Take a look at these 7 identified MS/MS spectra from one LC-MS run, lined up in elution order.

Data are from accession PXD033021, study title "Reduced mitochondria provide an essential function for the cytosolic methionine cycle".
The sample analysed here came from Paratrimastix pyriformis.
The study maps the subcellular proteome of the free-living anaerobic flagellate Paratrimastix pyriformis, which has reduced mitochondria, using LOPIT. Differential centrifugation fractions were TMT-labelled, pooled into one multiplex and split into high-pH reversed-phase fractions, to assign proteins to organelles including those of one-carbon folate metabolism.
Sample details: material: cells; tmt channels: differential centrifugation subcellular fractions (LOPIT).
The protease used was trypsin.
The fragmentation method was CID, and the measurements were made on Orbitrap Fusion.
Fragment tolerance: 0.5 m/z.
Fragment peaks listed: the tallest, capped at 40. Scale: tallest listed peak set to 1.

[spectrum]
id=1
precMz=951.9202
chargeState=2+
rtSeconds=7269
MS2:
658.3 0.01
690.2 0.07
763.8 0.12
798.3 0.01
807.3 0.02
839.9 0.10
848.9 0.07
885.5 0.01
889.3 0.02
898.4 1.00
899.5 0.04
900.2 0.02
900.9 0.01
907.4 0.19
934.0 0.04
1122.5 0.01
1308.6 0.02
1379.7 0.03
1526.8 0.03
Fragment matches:
m/z 1122.5: b8+
m/z 1308.6: b9+
m/z 1379.7: b10+
m/z 1526.8: b11+
Best hit: (tmt)-DQGQC(cam)GSC(cam)WAFSTVA (prob. 90%)
Error: +1.0 ppm

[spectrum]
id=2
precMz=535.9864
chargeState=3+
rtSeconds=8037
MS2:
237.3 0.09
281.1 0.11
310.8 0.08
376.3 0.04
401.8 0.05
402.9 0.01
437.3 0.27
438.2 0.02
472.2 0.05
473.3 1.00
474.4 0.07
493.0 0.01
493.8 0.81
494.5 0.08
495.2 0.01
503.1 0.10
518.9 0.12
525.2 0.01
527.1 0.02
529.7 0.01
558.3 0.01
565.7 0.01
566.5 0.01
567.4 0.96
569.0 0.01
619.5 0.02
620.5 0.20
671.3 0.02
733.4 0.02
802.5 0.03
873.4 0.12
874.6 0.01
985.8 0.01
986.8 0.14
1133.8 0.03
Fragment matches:
m/z 237.3: y2++
m/z 310.8: y3++
m/z 376.3: y1+
m/z 401.8: b5++
m/z 437.3: b6++
m/z 473.3: y2+
m/z 474.4: y2+ isotope
m/z 493.8: b7++
m/z 567.4: b8++
m/z 620.5: y3+
m/z 802.5: b5+
m/z 873.4: b6+
m/z 874.6: b6+ isotope
m/z 986.8: b7+
m/z 1133.8: b8+
Best hit: (tmt)-AQEIMALFPK(tmt) (prob. 99%)
Error: +0.5 ppm

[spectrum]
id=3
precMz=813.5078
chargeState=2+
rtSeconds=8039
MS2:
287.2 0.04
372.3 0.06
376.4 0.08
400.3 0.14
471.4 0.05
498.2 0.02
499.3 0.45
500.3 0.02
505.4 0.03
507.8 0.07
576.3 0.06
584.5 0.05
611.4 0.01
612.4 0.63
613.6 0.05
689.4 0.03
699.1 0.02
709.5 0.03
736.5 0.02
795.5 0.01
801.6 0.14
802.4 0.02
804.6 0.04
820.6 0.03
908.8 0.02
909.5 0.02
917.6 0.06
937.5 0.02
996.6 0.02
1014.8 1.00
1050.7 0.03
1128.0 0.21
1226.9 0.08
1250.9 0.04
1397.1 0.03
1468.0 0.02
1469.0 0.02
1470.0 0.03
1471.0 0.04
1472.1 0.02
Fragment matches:
m/z 287.2: b1+
m/z 372.3: a2+
m/z 376.4: y1+
m/z 400.3: b2+
m/z 471.4: a3+
m/z 499.3: b3+
m/z 500.3: b3+ isotope
m/z 505.4: y2+
m/z 507.8: y7++
m/z 576.3: y3+
m/z 584.5: a4+
m/z 612.4: b4+
m/z 613.6: b4+ isotope
m/z 689.4: y4+
m/z 709.5: b5+
m/z 804.6: prec-H2O++
m/z 820.6: y5+
m/z 917.6: y6+
m/z 937.5: b7+
m/z 996.6: y7-H2O+
m/z 1014.8: y7+
m/z 1050.7: b8+
m/z 1128.0: y8+
m/z 1226.9: y9+
m/z 1250.9: b10+
Best hit: (tmt)-GLVLPPMLAQ(deam)K(tmt) (prob. 99%)
Error: +1.1 ppm

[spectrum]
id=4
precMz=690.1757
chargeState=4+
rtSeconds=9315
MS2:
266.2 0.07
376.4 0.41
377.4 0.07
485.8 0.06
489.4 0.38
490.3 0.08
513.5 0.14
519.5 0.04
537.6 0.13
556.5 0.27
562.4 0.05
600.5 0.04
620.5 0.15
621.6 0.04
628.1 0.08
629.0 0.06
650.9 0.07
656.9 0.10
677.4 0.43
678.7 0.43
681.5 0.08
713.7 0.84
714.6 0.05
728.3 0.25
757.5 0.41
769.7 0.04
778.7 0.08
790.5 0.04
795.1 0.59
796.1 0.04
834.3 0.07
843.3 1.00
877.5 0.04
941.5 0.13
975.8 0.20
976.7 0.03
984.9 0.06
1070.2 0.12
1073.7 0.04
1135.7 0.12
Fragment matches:
m/z 376.4: y1+
m/z 377.4: y1+ isotope
m/z 489.4: y2+
m/z 490.3: y2+ isotope
m/z 537.6: y8++
m/z 600.5: b7++
m/z 620.5: y3+
m/z 621.6: y3+ isotope
m/z 677.4: y4+
m/z 678.7: b9++
m/z 728.3: b10++
m/z 769.7: b11-H2O++
m/z 778.7: b11++
m/z 790.5: y5+
m/z 834.3: b12-H2O++
m/z 843.3: b12++
m/z 877.5: y6+
m/z 941.5: b14++
m/z 975.8: b15-H2O++
m/z 984.9: b15++
m/z 1073.7: y8+
Best hit: (tmt)-K(tmt)N(deam)GTLLIGVVTEPVSLGMIK(tmt) (prob. 90%)
Error: +1.6 ppm

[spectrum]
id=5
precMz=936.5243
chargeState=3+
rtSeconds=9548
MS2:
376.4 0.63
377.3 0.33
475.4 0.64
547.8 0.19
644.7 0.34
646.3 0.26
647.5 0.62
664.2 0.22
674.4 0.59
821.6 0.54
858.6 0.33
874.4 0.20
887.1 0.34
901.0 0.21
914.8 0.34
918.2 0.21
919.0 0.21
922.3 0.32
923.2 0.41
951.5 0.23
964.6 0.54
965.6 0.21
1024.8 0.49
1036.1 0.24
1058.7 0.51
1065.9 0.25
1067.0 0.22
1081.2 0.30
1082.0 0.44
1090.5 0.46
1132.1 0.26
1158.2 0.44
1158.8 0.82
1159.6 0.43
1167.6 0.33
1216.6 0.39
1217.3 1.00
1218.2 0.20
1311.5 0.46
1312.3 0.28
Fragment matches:
m/z 376.4: y1+
m/z 475.4: y2+
m/z 644.7: b13++
m/z 647.5: y4+
m/z 821.6: b17-H2O++
m/z 858.6: b8+
m/z 887.1: b18++
m/z 964.6: y7+
m/z 965.6: y7+ isotope
m/z 1024.8: b21++
m/z 1058.7: b10+
m/z 1081.2: b22++
m/z 1132.1: b23++
m/z 1158.2: b24-H2O++
m/z 1216.6: b12+ or b25++
Best hit: (tmt)-TAAAATAAAETGAGDSLLAGFITAVK(tmt) (prob. 90%)
Error: +1.0 ppm

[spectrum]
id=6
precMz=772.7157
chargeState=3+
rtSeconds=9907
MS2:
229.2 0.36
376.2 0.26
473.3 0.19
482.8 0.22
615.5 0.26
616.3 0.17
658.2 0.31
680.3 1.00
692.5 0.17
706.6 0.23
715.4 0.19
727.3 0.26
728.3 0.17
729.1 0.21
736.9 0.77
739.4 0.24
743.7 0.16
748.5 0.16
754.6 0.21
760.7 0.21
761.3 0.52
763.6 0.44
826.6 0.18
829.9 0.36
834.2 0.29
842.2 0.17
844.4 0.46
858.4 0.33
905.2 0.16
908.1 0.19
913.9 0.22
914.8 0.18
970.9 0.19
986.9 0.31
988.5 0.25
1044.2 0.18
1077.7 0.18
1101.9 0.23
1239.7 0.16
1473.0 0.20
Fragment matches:
m/z 229.2: y2+
m/z 658.2: y7+
m/z 680.3: b10++
m/z 736.9: b11++
m/z 829.9: b13++
m/z 844.4: y9+
m/z 858.4: b14++
m/z 913.9: b15-H2O++
m/z 986.9: b17++
m/z 988.5: b7+
m/z 1473.0: b11+
Best hit: (tmt)-QTEASELLEELGEGEGADPL (prob. 90%)
Error: +1.4 ppm

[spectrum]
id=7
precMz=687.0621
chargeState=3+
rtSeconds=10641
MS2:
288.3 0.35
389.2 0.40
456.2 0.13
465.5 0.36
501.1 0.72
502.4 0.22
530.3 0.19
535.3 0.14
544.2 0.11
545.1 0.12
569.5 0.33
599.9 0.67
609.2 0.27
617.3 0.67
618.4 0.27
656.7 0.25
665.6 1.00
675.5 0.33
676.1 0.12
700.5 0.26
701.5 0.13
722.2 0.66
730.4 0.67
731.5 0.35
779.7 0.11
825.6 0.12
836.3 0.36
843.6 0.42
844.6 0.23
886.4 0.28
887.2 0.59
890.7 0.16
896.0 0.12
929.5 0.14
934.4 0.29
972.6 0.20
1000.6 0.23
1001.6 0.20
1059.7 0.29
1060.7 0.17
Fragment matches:
m/z 288.3: y2+
m/z 389.2: y3+
m/z 501.1: b8++
m/z 502.4: y4+
m/z 530.3: y9++
m/z 544.2: b9++
m/z 569.5: b3+
m/z 599.9: b10-H2O++
m/z 609.2: b10++
m/z 617.3: y5+
m/z 618.4: y5+ isotope
m/z 665.6: b11++
m/z 700.5: b4+
m/z 701.5: b4+ isotope
m/z 722.2: b12++
m/z 730.4: y6+
m/z 731.5: y6+ isotope
m/z 779.7: b13++
m/z 825.6: y7-H2O+
m/z 836.3: b14++
m/z 843.6: y7+
m/z 886.4: b15++
m/z 929.5: b7+
m/z 972.6: y8+
m/z 1000.6: b8+
m/z 1059.7: y9+
m/z 1060.7: y9+ isotope
Best hit: (tmt)-LILMGN(deam)GASELIDLTIR (prob. 90%)
Error: +2.3 ppm